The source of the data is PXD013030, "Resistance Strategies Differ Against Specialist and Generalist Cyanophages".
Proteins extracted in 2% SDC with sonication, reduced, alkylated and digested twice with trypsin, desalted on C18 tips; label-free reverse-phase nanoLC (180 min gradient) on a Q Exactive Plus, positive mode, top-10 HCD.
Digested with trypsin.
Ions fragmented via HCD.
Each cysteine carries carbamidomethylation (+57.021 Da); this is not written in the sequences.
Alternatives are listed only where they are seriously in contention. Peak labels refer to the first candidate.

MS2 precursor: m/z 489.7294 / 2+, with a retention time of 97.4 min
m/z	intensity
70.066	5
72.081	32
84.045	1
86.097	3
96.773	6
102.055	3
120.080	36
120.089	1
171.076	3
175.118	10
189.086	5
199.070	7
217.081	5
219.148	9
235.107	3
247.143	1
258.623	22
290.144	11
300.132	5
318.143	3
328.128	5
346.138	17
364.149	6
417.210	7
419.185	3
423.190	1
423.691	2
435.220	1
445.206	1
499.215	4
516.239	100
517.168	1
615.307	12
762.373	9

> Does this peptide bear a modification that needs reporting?
Modifications to report: none.

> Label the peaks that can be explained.
175.118 y1+ +R, 290.144 y2+ +D, 419.185 y3+ +E, 516.239 y4+ +P, 258.623 y4++, 615.307 y5+ +V, 762.373 y6+ +F, 217.081 b2+ +ES, 364.149 b3+ +F, 499.215 y4-NH3+, 199.070 b2-H2O+, 346.138 b3-H2O+, 445.206 b4-H2O+, 102.055 a1+, 189.086 a2+, 219.148 internal FV-CO, 235.107 internal SF, 247.143 internal FV, 70.066 imm P, 72.081 imm V, 84.045 imm E-H2O, 120.080 imm F

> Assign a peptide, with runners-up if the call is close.
ESFVPEDR (0.99)

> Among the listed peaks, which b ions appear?
b2 and b3.

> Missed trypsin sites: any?
Count: 0.